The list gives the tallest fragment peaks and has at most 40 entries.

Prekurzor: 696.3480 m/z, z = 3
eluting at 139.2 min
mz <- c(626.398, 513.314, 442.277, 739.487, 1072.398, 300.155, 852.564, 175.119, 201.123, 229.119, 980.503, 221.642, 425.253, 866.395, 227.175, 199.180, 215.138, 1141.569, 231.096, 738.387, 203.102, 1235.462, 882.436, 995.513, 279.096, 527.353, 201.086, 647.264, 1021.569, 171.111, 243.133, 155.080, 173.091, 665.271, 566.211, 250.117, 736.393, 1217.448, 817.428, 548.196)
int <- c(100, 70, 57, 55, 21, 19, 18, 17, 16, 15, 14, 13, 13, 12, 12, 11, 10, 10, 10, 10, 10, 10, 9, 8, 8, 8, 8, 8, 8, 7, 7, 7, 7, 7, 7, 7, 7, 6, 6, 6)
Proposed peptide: TEDGYVEYDYLILAPGIR
Posterior probability: 99%
Mods: none
Calculated mass: 2086.0259 Da
Precursor error: -1.8 ppm
Intensity explained: 77%
Bond coverage: 10 of 17
From protein: Flavocytochrome C sulfide dehydrogenase (dhsU, O66598)
Location: 130-147
Species: Aquifex aeolicus
Precursor neutral mass: 2086.022 Da
Peptide ends: one end was not made by the enzyme
Residues the ladder does not order: T1-E2, D3-Y5, E7-D9, P15-I17
Peaks accounted for: 175.119 y1; 442.277 y4; 221.642 y4²⁺; 513.314 y5; 626.398 y6; 739.487 y7; 852.564 y8; 231.096 b2; 566.211 b5; 665.271 b6; 1072.398 b9; 1235.462 b10; 425.253 y4-NH3; 548.196 b5-H2O; 647.264 b6-H2O; 1217.448 b10-H2O; 203.102 a2; 155.080 int(PG); 171.111 int(GI); 199.180 int(LI-CO); 201.123 int(VE-CO); 227.175 int(LI); 229.119 int(VE); 279.096 int(YD)

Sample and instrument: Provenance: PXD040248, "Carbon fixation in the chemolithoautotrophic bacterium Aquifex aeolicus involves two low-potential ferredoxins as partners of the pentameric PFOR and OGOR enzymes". In terms of species, the sample is from Aquifex aeolicus. The proteins underwent trypsin digestion. Tandem mass spectra were obtained on Q Exactive by means of HCD fragmentation.